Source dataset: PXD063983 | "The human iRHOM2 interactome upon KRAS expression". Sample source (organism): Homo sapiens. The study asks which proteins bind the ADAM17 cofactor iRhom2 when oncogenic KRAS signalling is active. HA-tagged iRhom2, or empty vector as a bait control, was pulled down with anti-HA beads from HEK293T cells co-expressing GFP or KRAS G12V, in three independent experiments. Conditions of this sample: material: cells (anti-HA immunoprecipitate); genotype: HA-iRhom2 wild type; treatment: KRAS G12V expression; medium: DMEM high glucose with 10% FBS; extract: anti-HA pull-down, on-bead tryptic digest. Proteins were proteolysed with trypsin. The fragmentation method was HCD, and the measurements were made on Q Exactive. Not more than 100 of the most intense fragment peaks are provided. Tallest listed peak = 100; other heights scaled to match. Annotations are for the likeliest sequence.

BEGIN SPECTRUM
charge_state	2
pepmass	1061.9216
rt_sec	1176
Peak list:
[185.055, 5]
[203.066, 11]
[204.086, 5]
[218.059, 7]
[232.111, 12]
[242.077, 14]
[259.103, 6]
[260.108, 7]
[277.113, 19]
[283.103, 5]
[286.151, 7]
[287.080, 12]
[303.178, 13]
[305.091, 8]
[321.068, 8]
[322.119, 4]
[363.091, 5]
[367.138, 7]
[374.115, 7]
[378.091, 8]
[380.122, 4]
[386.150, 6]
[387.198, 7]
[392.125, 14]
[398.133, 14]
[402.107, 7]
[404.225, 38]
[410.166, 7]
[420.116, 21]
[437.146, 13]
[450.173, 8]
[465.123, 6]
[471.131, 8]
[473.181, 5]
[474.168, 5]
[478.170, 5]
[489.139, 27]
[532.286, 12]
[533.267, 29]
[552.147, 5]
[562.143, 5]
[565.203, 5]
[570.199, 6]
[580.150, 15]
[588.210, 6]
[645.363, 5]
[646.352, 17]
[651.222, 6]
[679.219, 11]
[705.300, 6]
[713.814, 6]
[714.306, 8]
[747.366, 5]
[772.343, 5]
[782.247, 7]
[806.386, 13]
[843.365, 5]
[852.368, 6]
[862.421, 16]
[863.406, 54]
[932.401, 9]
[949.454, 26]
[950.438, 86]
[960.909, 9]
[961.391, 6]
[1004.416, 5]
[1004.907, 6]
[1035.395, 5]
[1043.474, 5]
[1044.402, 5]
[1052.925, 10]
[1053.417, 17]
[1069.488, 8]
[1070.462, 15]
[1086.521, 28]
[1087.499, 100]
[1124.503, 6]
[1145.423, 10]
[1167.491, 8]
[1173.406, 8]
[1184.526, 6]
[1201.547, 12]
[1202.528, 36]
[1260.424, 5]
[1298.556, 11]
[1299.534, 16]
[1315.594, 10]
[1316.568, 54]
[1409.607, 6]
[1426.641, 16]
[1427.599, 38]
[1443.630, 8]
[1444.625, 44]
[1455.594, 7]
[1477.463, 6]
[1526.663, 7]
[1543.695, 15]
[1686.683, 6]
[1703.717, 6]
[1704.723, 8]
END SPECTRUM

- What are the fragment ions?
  {"303.18": "y(2)", "404.23": "y(3)", "533.27": "y(4)", "646.35": "y(5)", "806.39": "y(6)", "863.41": "y(7)", "950.44": "y(8)", "1087.50": "y(9)", "1202.53": "y(10)", "1316.57": "y(11)", "1444.63": "y(12)", "1543.70": "y(13)", "772.34": "y(13)++", "1703.72": "y(14)", "852.37": "y(14)++", "1004.42": "y(17)++", "203.07": "b(2)", "420.12": "b(4)", "580.15": "b(5)", "679.22": "b(6)", "1173.41": "b(10)", "1260.42": "b(11)", "286.15": "y(2)-NH3", "387.20": "y(3)-NH3", "1069.49": "y(9)-H2O", "1070.46": "y(9)-NH3", "1184.53": "y(10)-H2O", "1298.56": "y(11)-H2O", "1299.53": "y(11)-NH3", "1427.60": "y(12)-NH3", "713.81": "y(12)-H2O++", "714.31": "y(12)-NH3++", "1526.66": "y(13)-NH3", "1686.68": "y(14)-NH3", "843.37": "y(14)-H2O++", "185.06": "b(2)-H2O", "242.08": "b(3)-H2O", "402.11": "b(4)-H2O", "562.14": "b(5)-H2O", "392.13": "a(4)", "651.22": "a(6)", "1052.93": "prec-H2O++", "1053.42": "prec-NH3++", "218.06": "internal-GC(+57.02)", "232.11": "internal-C(+57.02)V-CO", "260.11": "internal-C(+57.02)V", "287.08": "internal-SGC(+57.02)-H2O", "305.09": "internal-SGC(+57.02)", "321.07": "internal-C(+57.02)C(+57.02)", "367.14": "internal-NDH", "378.09": "internal-GC(+57.02)C(+57.02)", "465.12": "internal-SGC(+57.02)C(+57.02)", "1704.72": "y(14) iso1"}

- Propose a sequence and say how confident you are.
  1. DSGC(+57.02)C(+57.02)VQNDHSGC(+57.02)IQ(+0.98)TQR (confidence 98%)

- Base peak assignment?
  The signal at m/z 1087.499 is annotated y(9): the last 9 residues (HSGCIQTQR), charge 1+.